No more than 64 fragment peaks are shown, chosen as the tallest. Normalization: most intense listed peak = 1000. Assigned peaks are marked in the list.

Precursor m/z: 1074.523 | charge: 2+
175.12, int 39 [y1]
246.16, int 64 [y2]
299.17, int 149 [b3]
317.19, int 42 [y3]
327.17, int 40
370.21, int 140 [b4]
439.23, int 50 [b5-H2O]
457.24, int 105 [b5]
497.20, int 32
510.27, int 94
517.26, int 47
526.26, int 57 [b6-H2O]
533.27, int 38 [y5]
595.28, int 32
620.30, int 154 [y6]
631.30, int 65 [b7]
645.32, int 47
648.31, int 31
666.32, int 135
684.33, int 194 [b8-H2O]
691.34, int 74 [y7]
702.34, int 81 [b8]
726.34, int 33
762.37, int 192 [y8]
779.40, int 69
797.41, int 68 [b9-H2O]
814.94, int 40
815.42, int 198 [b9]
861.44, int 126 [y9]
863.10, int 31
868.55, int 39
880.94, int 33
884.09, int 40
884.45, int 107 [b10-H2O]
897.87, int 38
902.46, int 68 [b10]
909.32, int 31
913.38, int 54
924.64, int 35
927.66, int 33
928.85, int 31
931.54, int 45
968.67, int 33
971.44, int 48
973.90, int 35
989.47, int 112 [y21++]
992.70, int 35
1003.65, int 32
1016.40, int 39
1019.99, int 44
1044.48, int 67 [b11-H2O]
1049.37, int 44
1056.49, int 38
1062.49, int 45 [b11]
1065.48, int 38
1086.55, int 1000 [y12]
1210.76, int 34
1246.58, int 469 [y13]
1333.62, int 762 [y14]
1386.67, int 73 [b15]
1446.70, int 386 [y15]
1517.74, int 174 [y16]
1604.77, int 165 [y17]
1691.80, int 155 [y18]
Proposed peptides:
1. AVQASSSALSC[Carbamidomethyl]PGAVAASSEAAR, almost certain
PTMs: carbamidomethylation on C11
Theoretical neutral mass: 2147.0277 Da
Explained intensity: 79%
Backbone bonds with an ion: 18 of 22
Protein match: G protein gamma domain-containing protein (TGME49_252880, S8FDT0)
Position in protein: 117-139
Taxon: Toxoplasma gondii
Measured neutral mass: 2147.031 Da

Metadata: The biological source of the sample is Toxoplasma gondii ME49. Experimental condition: extract: streptavidin enrichment of biotinylated proteins, in-gel tryptic digest. Digestion protease: trypsin.